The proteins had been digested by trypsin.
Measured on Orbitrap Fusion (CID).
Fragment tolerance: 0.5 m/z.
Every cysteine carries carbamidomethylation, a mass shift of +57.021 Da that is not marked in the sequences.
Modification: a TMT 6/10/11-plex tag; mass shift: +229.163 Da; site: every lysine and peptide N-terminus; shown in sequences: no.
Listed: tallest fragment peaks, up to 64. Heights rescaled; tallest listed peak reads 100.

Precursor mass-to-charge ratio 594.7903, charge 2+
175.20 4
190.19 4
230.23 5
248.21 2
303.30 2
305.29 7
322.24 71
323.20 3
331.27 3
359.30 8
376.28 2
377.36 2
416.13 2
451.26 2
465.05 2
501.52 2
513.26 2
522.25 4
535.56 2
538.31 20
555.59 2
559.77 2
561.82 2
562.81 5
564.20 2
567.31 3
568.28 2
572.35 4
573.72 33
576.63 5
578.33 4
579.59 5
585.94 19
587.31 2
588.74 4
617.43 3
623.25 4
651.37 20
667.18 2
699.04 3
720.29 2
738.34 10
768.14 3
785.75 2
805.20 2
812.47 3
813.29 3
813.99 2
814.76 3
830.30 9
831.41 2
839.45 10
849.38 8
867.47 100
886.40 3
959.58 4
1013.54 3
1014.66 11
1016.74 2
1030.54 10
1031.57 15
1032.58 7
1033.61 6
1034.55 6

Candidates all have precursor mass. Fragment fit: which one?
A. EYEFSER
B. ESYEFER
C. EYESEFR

Result: C, EYESEFR.

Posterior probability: 0.99
Assignments: 175.20 y1, 305.29 y2-NH3, 322.24 y2, 331.27 a1, 359.30 b1, 451.26 y3, 522.25 b2, 538.31 y4, 585.94 prec-H2O++, 651.37 b3, 720.29 b4-H2O, 738.34 b4, 812.47 y6-H2O, 830.30 y6, 831.41 y6 13C, 839.45 a5, 849.38 b5-H2O, 867.47 b5, 1014.66 b6